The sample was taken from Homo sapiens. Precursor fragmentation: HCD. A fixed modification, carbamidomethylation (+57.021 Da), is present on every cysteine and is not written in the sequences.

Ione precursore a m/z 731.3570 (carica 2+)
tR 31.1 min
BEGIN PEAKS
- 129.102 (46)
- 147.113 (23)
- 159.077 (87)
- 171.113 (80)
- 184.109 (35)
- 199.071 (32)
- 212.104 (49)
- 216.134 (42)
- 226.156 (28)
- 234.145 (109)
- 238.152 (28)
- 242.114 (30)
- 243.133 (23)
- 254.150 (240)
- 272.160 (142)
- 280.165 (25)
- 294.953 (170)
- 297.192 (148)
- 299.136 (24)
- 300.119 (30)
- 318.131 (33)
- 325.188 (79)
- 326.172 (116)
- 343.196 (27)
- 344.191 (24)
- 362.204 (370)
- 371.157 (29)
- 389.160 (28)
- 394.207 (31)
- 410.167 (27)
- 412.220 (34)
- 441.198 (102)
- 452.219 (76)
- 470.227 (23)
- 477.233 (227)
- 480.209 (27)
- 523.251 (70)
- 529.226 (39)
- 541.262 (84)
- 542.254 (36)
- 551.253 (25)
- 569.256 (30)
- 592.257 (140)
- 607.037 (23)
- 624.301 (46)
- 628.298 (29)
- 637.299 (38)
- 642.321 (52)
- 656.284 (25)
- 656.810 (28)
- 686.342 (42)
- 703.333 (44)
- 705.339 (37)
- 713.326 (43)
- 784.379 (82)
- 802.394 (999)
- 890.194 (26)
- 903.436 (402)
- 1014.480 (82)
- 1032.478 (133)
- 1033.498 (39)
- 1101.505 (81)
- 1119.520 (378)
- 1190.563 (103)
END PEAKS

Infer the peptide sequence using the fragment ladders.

The precursor has m/z 731.3570 and charge 2+, which gives a neutral mass of 1460.699 Da.

For the y series, read from the C-terminus and start from water plus a proton (19.018):
y1 147.113: +128.095 = K
y2 234.145: +87.032 = S
y ion 362.204: +128.059 = tentatively Q, or A + G, order unknown
y ion 477.233: +115.029 = D
y ion 592.257: +115.024 = D
y ion 705.339: +113.082 = L/I
y ion 802.394: +97.055 = P
y ion 903.436: +101.042 = T
y ion 1032.478: +129.042 = E
y ion 1119.520: +87.042 = S
y ion 1190.563: +71.043 = A
From the final y ion to the full peptide (MH+): 271.14 = tentatively D + R, order unknown

b series, N-terminal residue first, counted from a proton (1.007):
b2 171.113: +170.106 = tentatively A + V, or G + L/I, order unknown
b3 272.160: +101.047 = T
b4 343.196: +71.036 = A

Sequence with mass gaps: <170.106>TASETPLDD<128.059>SK. Any L could be I.

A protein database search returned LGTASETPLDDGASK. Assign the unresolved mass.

170.106 = LG (calculated 170.106)
128.059 = GA (calculated 128.059)
Its calculated mass is 1460.699 Da, and the precursor gives 1460.699.

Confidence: 99%
Matched peaks: y1 at 147.113 | y2 at 234.145 | y4 at 362.204 | y5 at 477.233 | y6 at 592.257 | y7 at 705.339 | y8 at 802.394 | y9 at 903.436 | y9^2 at 452.219 | y10 at 1032.478 | y11 at 1119.520 | y12 at 1190.563 | b2 at 171.113 | b3 at 272.160 | b4 at 343.196 | y1-H2O at 129.102 | y2-H2O at 216.134 | y4-H2O at 344.191 | y8-H2O at 784.379 | y10-H2O at 1014.480 | y11-H2O at 1101.505 | y11-H2O^2 at 551.253 | y13-H2O^2 at 637.299 | b3-H2O at 254.150 | b4-H2O at 325.188 | b5-H2O at 412.220 | b6-H2O at 541.262 | b7-H2O at 642.321 | int(GT) at 159.077 | int(SET-H2O) at 300.119 | int(SET) at 318.131 | int(PLD) at 326.172 | int(PLDD) at 441.198 | int(PLDDGA) at 569.256